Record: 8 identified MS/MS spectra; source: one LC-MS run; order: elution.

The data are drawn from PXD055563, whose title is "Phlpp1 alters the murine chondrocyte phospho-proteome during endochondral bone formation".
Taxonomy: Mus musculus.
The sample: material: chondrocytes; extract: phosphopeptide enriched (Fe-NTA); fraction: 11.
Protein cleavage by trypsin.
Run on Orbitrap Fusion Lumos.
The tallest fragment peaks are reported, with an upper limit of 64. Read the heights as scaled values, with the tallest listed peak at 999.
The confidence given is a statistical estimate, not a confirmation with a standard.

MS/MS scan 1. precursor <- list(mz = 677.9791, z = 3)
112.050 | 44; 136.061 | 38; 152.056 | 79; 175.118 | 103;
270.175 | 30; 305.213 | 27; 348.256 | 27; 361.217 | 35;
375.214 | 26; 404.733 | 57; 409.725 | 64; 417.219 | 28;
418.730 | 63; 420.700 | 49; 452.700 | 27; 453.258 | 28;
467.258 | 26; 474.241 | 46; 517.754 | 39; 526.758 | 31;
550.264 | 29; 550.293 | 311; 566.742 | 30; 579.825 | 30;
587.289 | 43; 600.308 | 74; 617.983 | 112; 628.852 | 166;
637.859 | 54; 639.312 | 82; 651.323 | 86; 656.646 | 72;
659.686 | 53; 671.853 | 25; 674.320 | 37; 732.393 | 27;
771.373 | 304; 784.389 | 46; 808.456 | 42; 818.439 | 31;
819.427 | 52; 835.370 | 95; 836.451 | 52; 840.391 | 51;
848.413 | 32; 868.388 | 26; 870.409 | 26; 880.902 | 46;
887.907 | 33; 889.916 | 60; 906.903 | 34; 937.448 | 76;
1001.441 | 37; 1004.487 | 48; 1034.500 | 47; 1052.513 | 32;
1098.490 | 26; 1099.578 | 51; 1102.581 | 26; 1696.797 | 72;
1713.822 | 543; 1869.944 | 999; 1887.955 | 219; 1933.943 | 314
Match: [+304.2071]-RNSSSPPS[+79.9663]PSSM[+15.9949]NQR
Estimated probability: 99%
Peak assignments: 550.293 [b8-H3PO4++] | 771.373 [y7-CH4SO+] | 175.118 [y1+] | 835.370 [y7+] | 656.646 [p-CH4SO+++] | 409.725 [b5-H2O++] | 418.730 [b5++] | 819.427 [b5-NH3+] | 836.451 [b5+] | 1099.578 [b8-H3PO4+] | 587.289 [y5-CH4SO+] | 808.456 [a5+] | 674.320 [y6-CH4SO+] | 1001.441 [y9-H3PO4+] | 818.439 [b5-H2O+] | 417.219 [y3+] | 452.700 [y8-H3PO4++] | 732.393 [b4-NH3+] | 305.213 [cleaved tag] | 1098.490 [y10-H3PO4+] | 375.214 [b4++] | 467.258 [b6++]

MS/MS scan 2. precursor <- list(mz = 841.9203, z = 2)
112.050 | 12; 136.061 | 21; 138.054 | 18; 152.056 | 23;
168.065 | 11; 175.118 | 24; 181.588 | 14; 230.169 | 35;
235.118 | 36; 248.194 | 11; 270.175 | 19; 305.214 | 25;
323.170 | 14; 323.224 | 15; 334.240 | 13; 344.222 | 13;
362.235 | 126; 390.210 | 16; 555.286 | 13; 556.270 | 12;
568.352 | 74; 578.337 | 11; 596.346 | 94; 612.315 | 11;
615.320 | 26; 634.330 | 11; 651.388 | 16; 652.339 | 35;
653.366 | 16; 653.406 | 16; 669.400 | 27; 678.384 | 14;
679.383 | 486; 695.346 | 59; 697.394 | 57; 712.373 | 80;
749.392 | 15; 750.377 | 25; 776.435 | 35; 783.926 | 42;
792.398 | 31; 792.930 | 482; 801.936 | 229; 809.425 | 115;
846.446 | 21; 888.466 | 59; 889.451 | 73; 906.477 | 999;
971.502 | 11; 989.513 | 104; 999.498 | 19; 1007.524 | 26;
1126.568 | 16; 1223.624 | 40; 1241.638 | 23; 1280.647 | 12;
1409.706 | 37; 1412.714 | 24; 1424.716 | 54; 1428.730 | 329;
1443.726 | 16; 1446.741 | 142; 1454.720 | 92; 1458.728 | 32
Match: [+304.2071]-GPHT[+79.9663]PPPPGAAGSR
Estimated probability: 99%
Peak assignments: 906.477 [y10+] | 679.383 [b4-H3PO4+] | 792.930 [p-H3PO4++] | 362.235 [b1+] | 809.425 [y9+] | 989.513 [y11-H3PO4+] | 596.346 [b3+] | 712.373 [y8+] | 568.352 [a3+] | 889.451 [y10-NH3+] | 695.346 [y8-NH3+] | 888.466 [y10-H2O+] | 1223.624 [y13-H3PO4+] | 235.118 [internal-PH] | 776.435 [b5-H3PO4+] | 792.398 [y9-NH3+] | 615.320 [y7+] | 305.214 [cleaved tag] | 175.118 [y1+] | 1126.568 [y12-H3PO4+] | 390.210 [y4+] | 323.170 [internal-PPGA] | 334.240 [a1+] | 612.315 [y13-H3PO4++] | 578.337 [b3-H2O+]

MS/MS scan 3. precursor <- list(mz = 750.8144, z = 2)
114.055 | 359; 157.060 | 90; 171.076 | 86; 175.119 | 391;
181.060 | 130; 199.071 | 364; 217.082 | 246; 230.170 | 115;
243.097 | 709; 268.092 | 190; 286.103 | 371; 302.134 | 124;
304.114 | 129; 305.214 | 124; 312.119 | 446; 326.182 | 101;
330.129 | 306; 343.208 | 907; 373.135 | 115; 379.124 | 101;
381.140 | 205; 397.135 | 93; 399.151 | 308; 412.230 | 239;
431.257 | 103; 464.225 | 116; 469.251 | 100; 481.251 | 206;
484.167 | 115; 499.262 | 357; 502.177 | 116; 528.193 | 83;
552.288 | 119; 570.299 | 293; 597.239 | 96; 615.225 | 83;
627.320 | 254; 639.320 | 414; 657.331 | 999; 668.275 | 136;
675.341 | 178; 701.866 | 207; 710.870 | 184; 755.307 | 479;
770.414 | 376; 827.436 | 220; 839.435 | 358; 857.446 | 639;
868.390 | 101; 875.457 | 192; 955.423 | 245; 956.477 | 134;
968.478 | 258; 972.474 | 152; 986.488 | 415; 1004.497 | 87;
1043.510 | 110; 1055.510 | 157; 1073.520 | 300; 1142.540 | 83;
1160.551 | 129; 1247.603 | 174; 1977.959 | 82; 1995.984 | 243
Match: [+42.0106]-AESSESLSASS[+79.9663]PAR
Estimated probability: 98%
Peak assignments: 657.331 [y7-H3PO4+] | 343.208 [y3+] | 243.097 [b2+] | 857.446 [y9-H3PO4+] | 755.307 [y7+] | 312.119 [b3-H2O+] | 986.488 [y10-H3PO4+] | 175.119 [y1+] | 770.414 [y8-H3PO4+] | 286.103 [internal-ESS-H2O] | 199.071 [internal-ES-H2O] | 114.055 [b1+] | 499.262 [y5-H3PO4+] | 399.151 [b4-H2O+] | 330.129 [b3+] | 1073.520 [y11-H3PO4+] | 570.299 [y6-H3PO4+] | 217.082 [internal-ES] | 955.423 [y9+] | 412.230 [y4-H3PO4+] | 668.275 [y6+] | 1160.551 [y12-H3PO4+] | 304.114 [internal-ESS] | 302.134 [a3+] | 868.390 [y8+] | 326.182 [y3-NH3+] | 597.239 [y5+] | 615.225 [b6-H2O+] | 528.193 [b5-H2O+]

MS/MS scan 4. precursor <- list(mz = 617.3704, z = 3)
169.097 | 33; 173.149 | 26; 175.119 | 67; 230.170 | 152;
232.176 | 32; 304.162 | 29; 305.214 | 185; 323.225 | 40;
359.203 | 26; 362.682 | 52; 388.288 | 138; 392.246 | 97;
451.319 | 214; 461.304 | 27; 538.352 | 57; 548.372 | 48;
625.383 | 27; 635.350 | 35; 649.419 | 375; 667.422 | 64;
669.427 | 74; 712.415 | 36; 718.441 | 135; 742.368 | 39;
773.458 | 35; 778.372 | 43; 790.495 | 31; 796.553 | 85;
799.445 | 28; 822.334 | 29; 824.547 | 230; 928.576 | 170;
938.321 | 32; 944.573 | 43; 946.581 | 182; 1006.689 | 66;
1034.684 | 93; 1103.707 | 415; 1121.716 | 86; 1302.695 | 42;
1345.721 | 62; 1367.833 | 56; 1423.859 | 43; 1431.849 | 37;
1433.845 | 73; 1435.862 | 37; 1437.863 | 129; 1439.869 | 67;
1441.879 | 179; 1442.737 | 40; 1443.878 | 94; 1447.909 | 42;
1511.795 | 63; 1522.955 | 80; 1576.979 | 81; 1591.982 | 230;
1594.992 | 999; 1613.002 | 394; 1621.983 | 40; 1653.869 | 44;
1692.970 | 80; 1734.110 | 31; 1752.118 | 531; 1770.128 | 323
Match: [+304.2071]-SK[+304.2071]PLS[+79.9663]PTK[+304.2071]
Estimated probability: 98%
Peak assignments: 1103.707 [b5-H3PO4+] | 649.419 [y3+] | 824.547 [b2+] | 451.319 [y1+] | 305.214 [cleaved tag] | 928.576 [y6-H3PO4+] | 718.441 [y4-H3PO4+] | 392.246 [b1+] | 1034.684 [b4+] | 796.553 [a2+] | 1006.689 [a4+] | 461.304 [b3++]

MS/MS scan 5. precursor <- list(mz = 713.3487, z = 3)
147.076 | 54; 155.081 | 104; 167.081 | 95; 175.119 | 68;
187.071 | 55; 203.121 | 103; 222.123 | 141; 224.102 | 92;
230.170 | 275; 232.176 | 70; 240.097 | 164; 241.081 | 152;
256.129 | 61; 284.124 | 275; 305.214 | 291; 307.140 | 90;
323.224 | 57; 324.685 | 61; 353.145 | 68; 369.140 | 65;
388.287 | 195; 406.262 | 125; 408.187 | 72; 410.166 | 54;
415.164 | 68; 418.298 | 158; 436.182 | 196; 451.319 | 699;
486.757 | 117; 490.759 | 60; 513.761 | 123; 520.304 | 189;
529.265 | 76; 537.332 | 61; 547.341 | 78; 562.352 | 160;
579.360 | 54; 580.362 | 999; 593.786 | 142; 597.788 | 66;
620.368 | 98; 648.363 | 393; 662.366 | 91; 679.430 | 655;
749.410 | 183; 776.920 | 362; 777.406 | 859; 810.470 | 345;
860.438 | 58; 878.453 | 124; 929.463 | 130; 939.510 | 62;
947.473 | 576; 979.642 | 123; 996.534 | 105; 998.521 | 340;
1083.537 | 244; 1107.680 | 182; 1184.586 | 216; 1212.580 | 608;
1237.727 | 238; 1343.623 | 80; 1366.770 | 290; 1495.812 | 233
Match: [+304.2071]-TNQETS[+79.9663]PGEMVEK[+304.2071]
Estimated probability: 98%
Peak assignments: 580.362 [y2+] | 777.406 [b4+] | 451.319 [y1+] | 679.430 [y3+] | 947.473 [b6-H3PO4+] | 648.363 [b3+] | 810.470 [y4+] | 305.214 [cleaved tag] | 284.124 [internal-PGE] | 520.304 [b2+] | 749.410 [a4+] | 562.352 [y2-H2O+] | 406.262 [b1+] | 878.453 [b5+] | 996.534 [y6+] | 155.081 [internal-PG] | 620.368 [a3+] | 1343.623 [y9-H2O+] | 415.164 [internal-PGEM] | 939.510 [y5+] | 860.438 [b5-H2O+] | 187.071 [internal-GE]

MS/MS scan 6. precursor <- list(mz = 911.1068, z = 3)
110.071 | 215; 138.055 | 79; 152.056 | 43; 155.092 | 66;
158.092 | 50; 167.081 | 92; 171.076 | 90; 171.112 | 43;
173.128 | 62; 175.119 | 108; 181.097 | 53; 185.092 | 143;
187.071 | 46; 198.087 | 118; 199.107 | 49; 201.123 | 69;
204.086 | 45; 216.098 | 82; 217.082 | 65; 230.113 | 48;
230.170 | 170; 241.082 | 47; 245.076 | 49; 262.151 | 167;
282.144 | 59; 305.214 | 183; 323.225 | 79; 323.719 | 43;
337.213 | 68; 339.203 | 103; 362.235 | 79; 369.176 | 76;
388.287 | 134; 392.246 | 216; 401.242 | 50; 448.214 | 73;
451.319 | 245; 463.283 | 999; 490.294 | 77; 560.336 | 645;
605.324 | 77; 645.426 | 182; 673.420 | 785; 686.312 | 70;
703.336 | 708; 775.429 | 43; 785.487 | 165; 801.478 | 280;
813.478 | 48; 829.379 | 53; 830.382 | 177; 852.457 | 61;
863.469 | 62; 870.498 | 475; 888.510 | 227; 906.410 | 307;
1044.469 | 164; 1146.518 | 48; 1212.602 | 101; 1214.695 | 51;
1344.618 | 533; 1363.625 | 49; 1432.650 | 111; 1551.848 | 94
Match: [+304.2071]-SAPLQSLTTSPTTSQGS[+79.9663]PGTGESR
Estimated probability: 95%
Peak assignments: 463.283 [b2+] | 673.420 [b4+] | 703.336 [y7+] | 560.336 [b3+] | 870.498 [b6-H2O+] | 801.478 [b5+] | 888.510 [b6+] | 392.246 [b1+] | 305.214 [cleaved tag] | 645.426 [a4+] | 262.151 [y2+] | 1044.469 [y11-H3PO4+] | 185.092 [internal-SP] | 175.119 [y1+] | 339.203 [internal-PLQ] | 167.081 [internal-SP-H2O] | 216.098 [y4-NH3++] | 448.214 [y4+] | 686.312 [y7-NH3+] | 201.123 [internal-SL] | 217.082 [internal-ES] | 173.128 [internal-SL-CO] | 181.097 [internal-PT-H2O] | 829.379 [y9-H3PO4+] | 158.092 [y1-NH3+] | 199.107 [internal-PT] | 187.071 [internal-GE] | 171.112 [internal-PT-CO]

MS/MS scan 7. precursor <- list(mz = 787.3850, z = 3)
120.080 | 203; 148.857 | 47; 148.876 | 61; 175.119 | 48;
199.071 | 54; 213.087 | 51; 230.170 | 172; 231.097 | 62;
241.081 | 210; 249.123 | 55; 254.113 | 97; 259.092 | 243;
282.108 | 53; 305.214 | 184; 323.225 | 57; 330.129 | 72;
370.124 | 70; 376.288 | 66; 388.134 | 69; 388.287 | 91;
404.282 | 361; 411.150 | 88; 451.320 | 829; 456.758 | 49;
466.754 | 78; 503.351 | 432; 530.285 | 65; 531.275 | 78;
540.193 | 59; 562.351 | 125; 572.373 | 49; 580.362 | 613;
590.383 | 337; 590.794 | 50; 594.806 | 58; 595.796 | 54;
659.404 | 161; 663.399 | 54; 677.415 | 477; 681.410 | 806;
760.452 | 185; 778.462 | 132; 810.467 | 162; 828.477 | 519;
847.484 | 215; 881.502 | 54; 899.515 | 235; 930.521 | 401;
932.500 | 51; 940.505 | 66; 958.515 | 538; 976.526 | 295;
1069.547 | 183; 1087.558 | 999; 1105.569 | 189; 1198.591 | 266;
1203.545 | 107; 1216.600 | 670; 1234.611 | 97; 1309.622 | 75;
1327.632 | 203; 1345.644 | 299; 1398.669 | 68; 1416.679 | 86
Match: [+304.2071]-VVSSTS[+79.9663]EEEEAFTEK[+304.2071]
Estimated probability: 98%
Peak assignments: 451.320 [y1+] | 681.410 [y3+] | 580.362 [y2+] | 828.477 [y4+] | 677.415 [b4+] | 503.351 [b2+] | 404.282 [b1+] | 590.383 [b3+] | 976.526 [b7-H3PO4+] | 259.092 [internal-EE] | 899.515 [y5+] | 847.484 [b6-H3PO4+] | 241.081 [internal-EE-H2O] | 120.080 [imm. F] | 1105.569 [b8-H3PO4+] | 760.452 [b5-H2O+] | 305.214 [cleaved tag] | 810.467 [y4-H2O+] | 659.404 [b4-H2O+] | 778.462 [b5+] | 562.351 [y2-H2O+] | 1203.545 [b8+] | 1234.611 [b9-H3PO4+] | 330.129 [internal-EEA] | 370.124 [internal-EEE-H2O] | 388.134 [internal-EEE] | 1398.669 [y9-NH3+] | 376.288 [a1+] | 231.097 [internal-TE] | 249.123 [internal-FT] | 881.502 [y5-H2O+] | 663.399 [y3-H2O+] | 213.087 [internal-TE-H2O] | 572.373 [b3-H2O+]

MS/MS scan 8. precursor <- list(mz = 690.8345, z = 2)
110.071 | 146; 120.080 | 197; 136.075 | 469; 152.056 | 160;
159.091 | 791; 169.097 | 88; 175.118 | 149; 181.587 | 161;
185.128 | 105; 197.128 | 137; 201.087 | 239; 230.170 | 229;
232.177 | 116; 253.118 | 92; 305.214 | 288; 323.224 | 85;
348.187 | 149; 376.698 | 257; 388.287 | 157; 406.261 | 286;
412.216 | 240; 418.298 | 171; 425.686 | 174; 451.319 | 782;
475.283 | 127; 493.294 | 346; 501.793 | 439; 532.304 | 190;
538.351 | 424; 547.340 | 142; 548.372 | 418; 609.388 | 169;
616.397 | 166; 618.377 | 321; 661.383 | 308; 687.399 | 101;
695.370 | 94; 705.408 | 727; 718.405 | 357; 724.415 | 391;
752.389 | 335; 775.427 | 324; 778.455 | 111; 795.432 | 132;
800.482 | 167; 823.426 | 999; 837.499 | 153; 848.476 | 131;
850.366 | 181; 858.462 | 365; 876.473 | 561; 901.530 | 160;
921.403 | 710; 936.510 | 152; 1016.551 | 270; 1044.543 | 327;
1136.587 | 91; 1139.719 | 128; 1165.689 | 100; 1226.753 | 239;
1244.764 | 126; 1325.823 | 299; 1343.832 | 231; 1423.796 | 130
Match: [+304.2071]-LEASIT[+79.9663]EYA
Estimated probability: 90%
Peak assignments: 705.408 [b4+] | 136.075 [imm. Y] | 618.377 [b3+] | 305.214 [cleaved tag] | 418.298 [b1+] | 800.482 [b5-H2O+] | 901.530 [b6-H3PO4+] | 547.340 [b2+] | 687.399 [b4-H2O+] | 253.118 [y2+]